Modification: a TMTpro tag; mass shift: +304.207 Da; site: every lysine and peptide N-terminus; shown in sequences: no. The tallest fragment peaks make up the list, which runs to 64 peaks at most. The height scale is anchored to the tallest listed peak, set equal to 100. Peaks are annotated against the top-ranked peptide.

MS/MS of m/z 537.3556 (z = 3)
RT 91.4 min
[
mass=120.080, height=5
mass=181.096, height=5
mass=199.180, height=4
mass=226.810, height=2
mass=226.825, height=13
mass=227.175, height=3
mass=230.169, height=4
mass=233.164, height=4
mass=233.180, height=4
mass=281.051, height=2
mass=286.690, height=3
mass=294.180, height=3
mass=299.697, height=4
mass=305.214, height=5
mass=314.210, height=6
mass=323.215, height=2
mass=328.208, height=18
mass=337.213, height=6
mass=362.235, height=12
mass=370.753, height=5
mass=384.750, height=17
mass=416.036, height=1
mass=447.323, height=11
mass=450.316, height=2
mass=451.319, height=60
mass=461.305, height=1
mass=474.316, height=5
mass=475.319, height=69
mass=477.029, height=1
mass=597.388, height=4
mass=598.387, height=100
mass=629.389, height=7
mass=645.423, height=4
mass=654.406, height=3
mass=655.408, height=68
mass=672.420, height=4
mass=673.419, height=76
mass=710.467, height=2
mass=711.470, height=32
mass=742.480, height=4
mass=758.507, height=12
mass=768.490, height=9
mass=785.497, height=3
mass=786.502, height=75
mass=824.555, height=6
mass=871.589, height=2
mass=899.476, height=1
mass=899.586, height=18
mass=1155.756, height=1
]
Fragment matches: 120.080 (imm. F) | 199.180 (int. LL-CO) | 227.175 (int. LL) | 299.697 (y2²⁺) | 305.214 (whole tag) | 362.235 (b1) | 447.323 (a2) | 451.319 (y1) | 475.319 (b2) | 598.387 (y2) | 645.423 (a4) | 655.408 (b4-H2O) | 673.419 (b4) | 711.470 (y3) | 758.507 (a5) | 768.490 (b5-H2O) | 786.502 (b5) | 824.555 (y4) | 871.589 (a6) | 899.586 (b6)
Likeliest peptide: GIPTLLLFK
Certainty: very high, 99%
Not ruled out: none in contention
Mods: only the fixed ones
Calculated monoisotopic mass: 1609.0464 Da
Error: -0.9 ppm
Cleavages seen: 7 of 8
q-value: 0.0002
Neutral mass: 1609.045 Da
Stretches of unproven order: P3-T4

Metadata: Digestion was done with trypsin. The experiment used Orbitrap Fusion Lumos as its mass spectrometer.